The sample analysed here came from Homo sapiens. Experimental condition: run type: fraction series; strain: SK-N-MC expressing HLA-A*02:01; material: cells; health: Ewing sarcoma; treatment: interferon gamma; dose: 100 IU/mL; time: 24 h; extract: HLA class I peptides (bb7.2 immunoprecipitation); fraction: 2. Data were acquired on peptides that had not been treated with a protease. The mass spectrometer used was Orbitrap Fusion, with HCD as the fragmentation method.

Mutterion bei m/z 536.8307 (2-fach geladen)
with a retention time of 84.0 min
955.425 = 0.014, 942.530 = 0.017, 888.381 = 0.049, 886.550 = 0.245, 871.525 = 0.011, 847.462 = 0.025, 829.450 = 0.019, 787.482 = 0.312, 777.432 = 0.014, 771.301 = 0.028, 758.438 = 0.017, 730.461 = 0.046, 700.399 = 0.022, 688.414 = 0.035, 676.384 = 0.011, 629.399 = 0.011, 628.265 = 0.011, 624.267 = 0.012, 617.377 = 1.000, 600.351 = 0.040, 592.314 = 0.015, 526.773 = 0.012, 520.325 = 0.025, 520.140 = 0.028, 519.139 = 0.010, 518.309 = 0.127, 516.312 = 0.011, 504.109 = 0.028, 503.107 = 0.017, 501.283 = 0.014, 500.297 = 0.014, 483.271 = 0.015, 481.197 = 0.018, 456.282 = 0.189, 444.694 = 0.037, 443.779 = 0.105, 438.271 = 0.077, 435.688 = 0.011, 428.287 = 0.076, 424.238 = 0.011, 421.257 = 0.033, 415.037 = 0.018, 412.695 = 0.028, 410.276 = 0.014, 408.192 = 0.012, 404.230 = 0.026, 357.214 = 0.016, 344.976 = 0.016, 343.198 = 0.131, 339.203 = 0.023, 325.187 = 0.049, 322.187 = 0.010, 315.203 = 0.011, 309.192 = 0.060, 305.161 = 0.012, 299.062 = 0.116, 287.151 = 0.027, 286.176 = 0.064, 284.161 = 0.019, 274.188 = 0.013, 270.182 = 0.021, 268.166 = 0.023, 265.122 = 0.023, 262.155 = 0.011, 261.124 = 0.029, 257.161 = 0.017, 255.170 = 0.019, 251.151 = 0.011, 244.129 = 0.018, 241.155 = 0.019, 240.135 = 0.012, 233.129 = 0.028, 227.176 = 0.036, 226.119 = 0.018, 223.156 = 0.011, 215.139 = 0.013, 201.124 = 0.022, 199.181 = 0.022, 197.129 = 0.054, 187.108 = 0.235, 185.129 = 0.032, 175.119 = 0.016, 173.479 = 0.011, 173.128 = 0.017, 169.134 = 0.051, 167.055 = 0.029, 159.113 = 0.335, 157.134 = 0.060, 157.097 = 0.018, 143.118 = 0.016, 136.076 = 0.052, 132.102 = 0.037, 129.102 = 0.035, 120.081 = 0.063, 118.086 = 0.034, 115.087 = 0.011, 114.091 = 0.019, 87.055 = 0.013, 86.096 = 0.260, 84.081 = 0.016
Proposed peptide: SVVGIPVFRV
ID confidence: very high, 99%
Elemental formula: C51H85N13O12
Precursor mass error: +2.6 ppm
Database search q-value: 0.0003
Precursor neutral mass: 1071.647 Da
Stretches of unproven order: S1-V2
Explained peaks:
y1: 118.086
y2: 274.188
y3: 421.257
y4: 520.325
y5: 617.377
y5(2+): 309.192
y6: 730.461
y7: 787.482
y8: 886.550
y8(2+): 443.779
b2: 187.108
b3: 286.176
b4: 343.198
b5: 456.282
y2-NH3: 257.161
y3-NH3: 404.230
y5-NH3: 600.351
b3-H2O: 268.166
b4-H2O: 325.187
b5-H2O: 438.271
a2: 159.113
a4: 315.203
a5: 428.287
int. VG-CO: 129.102
int. VG: 157.097
int. PV-CO: 169.134
int. PV: 197.129
int. VGI: 270.182
int. PVFR: 500.297
L/I immonium: 86.096
F immonium: 120.081
Likely also present: ALPYFSEM(+15.99)V, charge 2, m/z 536.76; its peaks: b2 185.129, y2 265.122, y4 481.197, b5 592.314, y5 628.265, y7 888.381, b8 955.425